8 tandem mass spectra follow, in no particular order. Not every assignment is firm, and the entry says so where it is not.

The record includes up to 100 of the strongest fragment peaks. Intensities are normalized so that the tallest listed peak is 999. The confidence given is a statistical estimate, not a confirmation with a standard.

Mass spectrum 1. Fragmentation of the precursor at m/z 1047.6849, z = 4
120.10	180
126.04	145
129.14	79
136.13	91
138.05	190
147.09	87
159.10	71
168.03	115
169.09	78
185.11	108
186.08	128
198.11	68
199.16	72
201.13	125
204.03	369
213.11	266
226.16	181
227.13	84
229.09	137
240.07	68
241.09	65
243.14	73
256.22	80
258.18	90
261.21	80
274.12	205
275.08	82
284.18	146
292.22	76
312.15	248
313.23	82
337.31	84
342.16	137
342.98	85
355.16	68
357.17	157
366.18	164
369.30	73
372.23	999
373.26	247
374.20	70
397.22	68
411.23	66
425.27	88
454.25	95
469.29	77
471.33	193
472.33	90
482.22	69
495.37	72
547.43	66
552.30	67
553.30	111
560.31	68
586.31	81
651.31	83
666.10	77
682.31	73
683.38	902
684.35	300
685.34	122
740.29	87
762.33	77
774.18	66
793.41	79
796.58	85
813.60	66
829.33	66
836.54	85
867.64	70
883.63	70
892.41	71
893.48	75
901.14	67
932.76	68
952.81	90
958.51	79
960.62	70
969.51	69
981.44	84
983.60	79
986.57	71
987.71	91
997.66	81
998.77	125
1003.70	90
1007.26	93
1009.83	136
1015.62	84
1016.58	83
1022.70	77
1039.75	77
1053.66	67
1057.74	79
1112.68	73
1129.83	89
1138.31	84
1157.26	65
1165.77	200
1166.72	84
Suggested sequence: no peptide assigned

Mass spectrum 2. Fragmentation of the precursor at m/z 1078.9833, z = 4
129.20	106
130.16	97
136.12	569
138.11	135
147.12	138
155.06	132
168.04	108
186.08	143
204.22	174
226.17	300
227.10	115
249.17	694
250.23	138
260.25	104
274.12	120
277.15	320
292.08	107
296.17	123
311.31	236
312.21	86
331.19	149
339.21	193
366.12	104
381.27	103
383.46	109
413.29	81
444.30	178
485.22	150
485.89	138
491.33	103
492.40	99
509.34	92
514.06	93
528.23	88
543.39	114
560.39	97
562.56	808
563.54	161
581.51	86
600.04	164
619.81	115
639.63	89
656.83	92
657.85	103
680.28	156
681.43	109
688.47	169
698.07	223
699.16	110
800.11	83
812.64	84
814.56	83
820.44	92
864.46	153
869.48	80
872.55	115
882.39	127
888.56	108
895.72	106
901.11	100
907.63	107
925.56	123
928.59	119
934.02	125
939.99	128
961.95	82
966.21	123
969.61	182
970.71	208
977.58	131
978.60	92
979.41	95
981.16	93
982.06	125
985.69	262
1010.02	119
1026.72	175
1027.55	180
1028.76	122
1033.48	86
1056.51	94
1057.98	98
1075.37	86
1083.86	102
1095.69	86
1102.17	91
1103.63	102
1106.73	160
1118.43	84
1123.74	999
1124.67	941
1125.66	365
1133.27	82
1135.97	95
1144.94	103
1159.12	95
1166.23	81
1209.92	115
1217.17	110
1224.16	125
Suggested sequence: YLPGAITS(ph)PDEHILT(ph)PDS(ph)SFSKS(ph)PESLPGPALEDIAIK (confidence 10%); else YLPGAITS(ph)PDEHILT(ph)PDSSFS(ph)KS(ph)PESLPGPALEDIAIK (confidence 10%); else YLPGAITS(ph)PDEHILT(ph)PDSS(ph)FSKS(ph)PESLPGPALEDIAIK (confidence 5%); else YLPGAITS(ph)PDEHILT(ph)PDSSFSKS(ph)PES(ph)LPGPALEDIAIK (confidence 5%); else anything else (confidence 70%)
The doubt is over which residue is modified.
What each peak is (top candidate): [(1123.74, "y11"), (562.56, "y11++"), (249.17, "a2"), (136.12, "imm. Y"), (277.15, "b2"), (969.61, "y9"), (444.30, "y4"), (1026.72, "y10"), (688.47, "y6"), (331.19, "y3"), (147.12, "y1"), (872.55, "y8"), (129.20, "y1-H2O"), (260.25, "y2"), (1083.86, "y20++"), (413.29, "b4-H2O")]

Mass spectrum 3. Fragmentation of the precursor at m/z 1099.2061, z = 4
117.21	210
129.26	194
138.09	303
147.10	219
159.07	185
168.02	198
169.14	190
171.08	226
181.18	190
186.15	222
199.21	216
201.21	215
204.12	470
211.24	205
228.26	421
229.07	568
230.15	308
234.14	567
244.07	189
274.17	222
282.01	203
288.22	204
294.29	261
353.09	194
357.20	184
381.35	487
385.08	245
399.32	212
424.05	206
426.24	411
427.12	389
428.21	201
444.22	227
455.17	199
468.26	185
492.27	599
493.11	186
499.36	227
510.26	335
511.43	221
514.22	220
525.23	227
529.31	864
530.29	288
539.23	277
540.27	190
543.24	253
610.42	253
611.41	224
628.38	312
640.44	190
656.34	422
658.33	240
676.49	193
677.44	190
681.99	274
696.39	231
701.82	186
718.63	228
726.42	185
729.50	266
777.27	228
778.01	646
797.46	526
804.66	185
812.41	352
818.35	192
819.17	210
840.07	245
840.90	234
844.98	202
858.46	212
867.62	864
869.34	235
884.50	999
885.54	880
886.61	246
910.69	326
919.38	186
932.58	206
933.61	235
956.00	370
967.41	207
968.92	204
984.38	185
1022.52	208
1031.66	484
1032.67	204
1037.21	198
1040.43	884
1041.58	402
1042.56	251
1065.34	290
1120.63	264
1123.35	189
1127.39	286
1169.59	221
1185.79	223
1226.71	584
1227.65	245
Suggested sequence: no confident match

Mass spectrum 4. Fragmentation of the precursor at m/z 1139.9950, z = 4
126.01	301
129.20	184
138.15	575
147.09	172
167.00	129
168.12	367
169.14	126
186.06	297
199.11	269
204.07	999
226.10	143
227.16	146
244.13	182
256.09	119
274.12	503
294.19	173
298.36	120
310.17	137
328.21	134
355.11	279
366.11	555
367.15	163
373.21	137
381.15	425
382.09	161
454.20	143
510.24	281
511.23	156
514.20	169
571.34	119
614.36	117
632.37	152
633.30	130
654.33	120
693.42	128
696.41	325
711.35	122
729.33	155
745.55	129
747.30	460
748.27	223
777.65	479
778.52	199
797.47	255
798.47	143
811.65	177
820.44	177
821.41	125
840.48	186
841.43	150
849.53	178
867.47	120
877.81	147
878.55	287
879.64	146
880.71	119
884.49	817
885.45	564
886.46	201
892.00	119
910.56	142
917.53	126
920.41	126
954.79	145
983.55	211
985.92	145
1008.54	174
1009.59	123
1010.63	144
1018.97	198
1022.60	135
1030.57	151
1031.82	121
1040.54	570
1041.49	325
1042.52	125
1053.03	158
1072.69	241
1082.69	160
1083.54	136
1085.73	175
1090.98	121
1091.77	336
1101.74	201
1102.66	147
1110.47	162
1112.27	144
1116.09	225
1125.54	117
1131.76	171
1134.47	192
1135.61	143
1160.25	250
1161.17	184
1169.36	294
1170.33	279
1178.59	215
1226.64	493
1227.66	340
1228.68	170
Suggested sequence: DKETGTDGILAGSQEHDPGQGSSSPEQAGS(ph)PTEGEGVSTWESFK (confidence 50%); else DKETGTDGILAGSQEHDPGQGSSS(ph)PEQAGSPTEGEGVSTWESFK (confidence 30%); else DKETGTDGILAGSQEHDPGQGSS(ph)SPEQAGSPTEGEGVSTWESFK (confidence 10%)
The doubt is over which residue is modified.
What each peak is (top candidate): [(884.49, "y7"), (1040.54, "y9"), (885.45, "y7 13C"), (1226.64, "y11"), (777.65, "y14++"), (747.30, "b7"), (381.15, "y3"), (1227.66, "y11 13C"), (696.41, "y5"), (1041.49, "y9 13C"), (510.24, "y4"), (797.47, "y6"), (748.27, "b7 13C"), (983.55, "y8"), (1018.97, "b20++"), (244.13, "b2"), (820.44, "b16++"), (294.19, "y2"), (147.09, "y1"), (514.20, "b5-NH3"), (632.37, "b6"), (1030.57, "b10"), (227.16, "b2-NH3"), (798.47, "y6 13C"), (373.21, "b3"), (917.53, "b9"), (1090.98, "b22++"), (867.47, "y7-NH3")]

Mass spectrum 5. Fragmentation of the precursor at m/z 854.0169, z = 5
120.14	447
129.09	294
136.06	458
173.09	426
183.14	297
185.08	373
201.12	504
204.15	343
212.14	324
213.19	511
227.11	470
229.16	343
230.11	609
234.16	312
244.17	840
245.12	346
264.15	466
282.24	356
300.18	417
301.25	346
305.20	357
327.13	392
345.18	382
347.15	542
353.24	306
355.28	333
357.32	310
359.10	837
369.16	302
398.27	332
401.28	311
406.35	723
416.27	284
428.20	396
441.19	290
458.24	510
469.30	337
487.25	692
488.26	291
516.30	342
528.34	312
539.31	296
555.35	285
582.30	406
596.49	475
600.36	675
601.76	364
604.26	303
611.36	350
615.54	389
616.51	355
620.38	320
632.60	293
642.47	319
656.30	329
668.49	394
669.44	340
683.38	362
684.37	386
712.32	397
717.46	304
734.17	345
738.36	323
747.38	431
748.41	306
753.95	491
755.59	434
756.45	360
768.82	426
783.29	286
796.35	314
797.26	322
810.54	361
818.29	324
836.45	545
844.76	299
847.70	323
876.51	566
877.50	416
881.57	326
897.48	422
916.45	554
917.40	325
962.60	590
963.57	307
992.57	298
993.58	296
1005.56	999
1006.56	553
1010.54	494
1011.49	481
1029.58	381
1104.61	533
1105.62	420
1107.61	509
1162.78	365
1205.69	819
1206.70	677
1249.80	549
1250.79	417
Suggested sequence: unknown

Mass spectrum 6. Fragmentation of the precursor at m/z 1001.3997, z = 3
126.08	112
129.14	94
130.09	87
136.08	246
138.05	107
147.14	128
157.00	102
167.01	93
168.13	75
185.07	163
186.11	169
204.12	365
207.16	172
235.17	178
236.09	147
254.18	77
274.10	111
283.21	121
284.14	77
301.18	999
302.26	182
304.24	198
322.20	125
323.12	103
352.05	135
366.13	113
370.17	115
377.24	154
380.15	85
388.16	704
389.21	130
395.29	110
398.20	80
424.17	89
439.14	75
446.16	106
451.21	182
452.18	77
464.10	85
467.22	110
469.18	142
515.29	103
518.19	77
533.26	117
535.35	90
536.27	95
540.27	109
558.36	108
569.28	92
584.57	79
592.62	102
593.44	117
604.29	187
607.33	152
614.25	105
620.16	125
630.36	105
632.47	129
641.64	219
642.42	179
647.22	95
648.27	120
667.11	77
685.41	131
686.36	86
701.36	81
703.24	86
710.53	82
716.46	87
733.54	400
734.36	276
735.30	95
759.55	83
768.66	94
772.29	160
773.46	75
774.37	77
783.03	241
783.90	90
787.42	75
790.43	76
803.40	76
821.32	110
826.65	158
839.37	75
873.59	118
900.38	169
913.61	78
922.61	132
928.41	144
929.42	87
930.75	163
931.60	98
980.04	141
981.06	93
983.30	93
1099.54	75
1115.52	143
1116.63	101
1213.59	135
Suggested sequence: AYSYFASSS(ph)PPLSPSS(ph)PSES(ph)PTFSPGK (confidence 60%); else AYSYFASSSPPLS(ph)PSS(ph)PSES(ph)PTFSPGK (confidence 25%); else AYSYFASS(ph)SPPLSPSS(ph)PSES(ph)PTFSPGK (confidence 5%)
The doubt is over which residue is modified.
What each peak is (top candidate): [(301.18, "y3"), (388.16, "y4"), (204.12, "y2"), (136.08, "imm. Y"), (783.03, "y14++"), (604.29, "a5"), (235.17, "b2"), (207.16, "a2"), (186.11, "y2-H2O"), (900.38, "y8"), (772.29, "b7-H2O"), (1115.52, "y11-H3PO4"), (980.04, "y18++"), (1213.59, "y11"), (389.21, "y4 13C"), (147.14, "y1"), (322.20, "b3"), (283.21, "y3-H2O"), (370.17, "y4-H2O"), (467.22, "b4-H2O"), (614.25, "b5-H2O"), (1116.63, "y11-H3PO4 13C"), (129.14, "y1-H2O"), (535.35, "y5"), (703.24, "b6"), (518.19, "y5-NH3"), (790.43, "b7"), (439.14, "b8++"), (1099.54, "y10-NH3"), (773.46, "b7-H2O 13C")]

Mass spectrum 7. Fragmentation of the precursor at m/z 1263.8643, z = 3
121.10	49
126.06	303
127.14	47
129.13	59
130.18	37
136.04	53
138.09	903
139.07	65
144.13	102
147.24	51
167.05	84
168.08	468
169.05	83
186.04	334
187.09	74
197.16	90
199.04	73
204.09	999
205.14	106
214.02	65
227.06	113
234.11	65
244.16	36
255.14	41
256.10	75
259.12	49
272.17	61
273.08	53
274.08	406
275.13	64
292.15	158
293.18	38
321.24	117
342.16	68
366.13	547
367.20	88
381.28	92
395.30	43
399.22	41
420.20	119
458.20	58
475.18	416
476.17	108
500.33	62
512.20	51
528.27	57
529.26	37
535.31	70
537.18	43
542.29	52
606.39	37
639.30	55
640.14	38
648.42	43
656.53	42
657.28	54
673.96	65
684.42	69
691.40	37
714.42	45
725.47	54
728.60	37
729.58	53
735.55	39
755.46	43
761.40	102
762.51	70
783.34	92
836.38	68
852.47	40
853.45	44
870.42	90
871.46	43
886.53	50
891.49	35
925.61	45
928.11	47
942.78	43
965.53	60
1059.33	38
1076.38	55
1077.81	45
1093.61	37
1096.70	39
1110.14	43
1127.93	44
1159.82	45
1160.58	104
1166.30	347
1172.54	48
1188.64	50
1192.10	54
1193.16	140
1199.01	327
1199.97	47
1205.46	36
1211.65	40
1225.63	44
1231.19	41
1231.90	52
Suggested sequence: DRWPEVSPEDTQS(ph)LSLSEES(ph)PS(ph)KETSLDVSSK (confidence 35%); else DRWPEVSPEDT(ph)QSLSLSEES(ph)PS(ph)KETSLDVSSK (confidence 30%); else DRWPEVSPEDTQSLS(ph)LSEES(ph)PS(ph)KETSLDVSSK (confidence 15%); else DRWPEVS(ph)PEDTQSLSLS(ph)EES(ph)PSKETSLDVSSK (confidence 10%)
The doubt is over which residue is modified.
What each peak is (top candidate): [(1193.16, "y31-H3PO4+++"), (420.20, "y4"), (321.24, "y3"), (783.34, "b6"), (870.42, "b7"), (535.31, "y5"), (684.42, "b5"), (836.38, "y8"), (234.11, "y2"), (272.17, "b2"), (965.53, "y9"), (458.20, "b3"), (147.24, "y1"), (871.46, "b7 13C"), (648.42, "y6"), (255.14, "b2-NH3"), (1211.65, "b10"), (1093.61, "y10"), (244.16, "a2")]

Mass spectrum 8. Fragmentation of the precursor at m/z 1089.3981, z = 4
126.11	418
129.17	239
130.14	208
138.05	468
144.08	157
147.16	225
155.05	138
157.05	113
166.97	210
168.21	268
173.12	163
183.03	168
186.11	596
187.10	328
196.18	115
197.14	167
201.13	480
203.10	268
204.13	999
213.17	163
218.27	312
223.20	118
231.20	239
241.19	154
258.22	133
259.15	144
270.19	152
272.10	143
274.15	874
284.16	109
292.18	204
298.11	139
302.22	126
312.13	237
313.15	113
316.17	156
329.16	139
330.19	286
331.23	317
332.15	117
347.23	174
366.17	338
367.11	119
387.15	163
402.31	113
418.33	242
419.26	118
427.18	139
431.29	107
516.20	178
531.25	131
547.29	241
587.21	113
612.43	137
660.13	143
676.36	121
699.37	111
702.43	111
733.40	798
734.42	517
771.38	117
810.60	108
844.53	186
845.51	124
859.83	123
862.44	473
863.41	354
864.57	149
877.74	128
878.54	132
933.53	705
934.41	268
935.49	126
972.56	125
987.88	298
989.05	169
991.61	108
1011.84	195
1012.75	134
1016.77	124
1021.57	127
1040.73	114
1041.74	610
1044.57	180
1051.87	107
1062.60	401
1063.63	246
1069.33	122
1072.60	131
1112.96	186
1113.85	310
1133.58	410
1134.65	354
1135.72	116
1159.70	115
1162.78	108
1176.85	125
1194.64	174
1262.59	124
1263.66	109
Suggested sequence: SDQAEEGGS(ph)EKEGS(ph)S(ph)EKEEGEQEEGETEAEAEGEEAEAK (confidence 50%); else SDQAEEGGS(ph)EKEGS(ph)SEKEEGEQEEGET(ph)EAEAEGEEAEAK (confidence 20%); else SDQAEEGGS(ph)EKEGSS(ph)EKEEGEQEEGET(ph)EAEAEGEEAEAK (confidence 20%); else SDQAEEGGSEKEGS(ph)S(ph)EKEEGEQEEGET(ph)EAEAEGEEAEAK (confidence 10%)
The doubt is over which residue is modified.
What each peak is (top candidate): [(274.15, "y5++"), (733.40, "y7"), (933.53, "y9"), (862.44, "y8"), (1133.58, "y11"), (1062.60, "y10"), (1134.65, "y11 13C"), (331.23, "b3"), (218.27, "y2"), (203.10, "b2"), (934.41, "y9 13C"), (1063.63, "y10 13C"), (418.33, "y4"), (547.29, "y5"), (129.17, "y1-H2O"), (147.16, "y1"), (1044.57, "y10-H2O"), (347.23, "y3"), (531.25, "b5"), (1262.59, "y12"), (859.83, "b15++"), (676.36, "y6"), (402.31, "b4"), (699.37, "b7-H2O"), (1263.66, "y12 13C")]

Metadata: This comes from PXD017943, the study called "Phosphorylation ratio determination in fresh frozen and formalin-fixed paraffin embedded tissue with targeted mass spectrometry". The sample originates from Homo sapiens. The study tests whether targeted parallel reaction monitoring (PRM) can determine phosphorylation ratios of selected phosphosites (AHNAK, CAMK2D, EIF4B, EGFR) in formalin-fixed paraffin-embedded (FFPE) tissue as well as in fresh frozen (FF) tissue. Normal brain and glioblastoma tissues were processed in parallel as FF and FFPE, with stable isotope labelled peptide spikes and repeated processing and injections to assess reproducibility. Note that the instrument was Orbitrap Fusion Lumos. Low-resolution MS/MS; allow 0.5 m/z on fragment masses.